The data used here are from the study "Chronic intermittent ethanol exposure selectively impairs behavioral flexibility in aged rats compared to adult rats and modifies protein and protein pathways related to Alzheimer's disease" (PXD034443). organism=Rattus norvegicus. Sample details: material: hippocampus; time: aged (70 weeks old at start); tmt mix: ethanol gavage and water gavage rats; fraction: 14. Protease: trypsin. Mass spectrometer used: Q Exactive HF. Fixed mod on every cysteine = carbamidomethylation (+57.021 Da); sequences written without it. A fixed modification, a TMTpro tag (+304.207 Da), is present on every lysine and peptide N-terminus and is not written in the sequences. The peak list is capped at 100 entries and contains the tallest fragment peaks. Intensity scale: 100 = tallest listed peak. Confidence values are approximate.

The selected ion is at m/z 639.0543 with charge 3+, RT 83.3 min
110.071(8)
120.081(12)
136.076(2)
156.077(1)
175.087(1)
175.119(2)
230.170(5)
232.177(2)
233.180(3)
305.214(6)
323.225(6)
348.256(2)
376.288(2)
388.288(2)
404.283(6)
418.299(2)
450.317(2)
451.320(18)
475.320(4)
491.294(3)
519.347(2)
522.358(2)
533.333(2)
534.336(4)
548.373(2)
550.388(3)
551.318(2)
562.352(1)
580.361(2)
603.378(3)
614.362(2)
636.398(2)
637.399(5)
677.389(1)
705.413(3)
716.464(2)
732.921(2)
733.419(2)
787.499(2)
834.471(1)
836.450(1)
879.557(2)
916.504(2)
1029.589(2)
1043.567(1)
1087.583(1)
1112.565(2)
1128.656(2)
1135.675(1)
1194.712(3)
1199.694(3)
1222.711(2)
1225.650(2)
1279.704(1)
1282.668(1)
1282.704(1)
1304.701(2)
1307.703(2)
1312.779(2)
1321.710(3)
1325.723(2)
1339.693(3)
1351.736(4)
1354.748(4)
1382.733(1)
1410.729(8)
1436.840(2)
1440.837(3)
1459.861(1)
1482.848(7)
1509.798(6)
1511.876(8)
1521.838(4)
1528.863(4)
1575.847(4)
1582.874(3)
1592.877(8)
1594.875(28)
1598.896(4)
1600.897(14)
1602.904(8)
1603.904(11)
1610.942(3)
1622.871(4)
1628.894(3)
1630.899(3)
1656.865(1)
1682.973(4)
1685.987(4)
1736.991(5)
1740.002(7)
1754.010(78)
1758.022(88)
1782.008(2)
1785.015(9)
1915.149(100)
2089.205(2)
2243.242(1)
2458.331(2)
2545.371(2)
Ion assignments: nothing assigned
Candidate: unknown
Observed mass: 1914.141 Da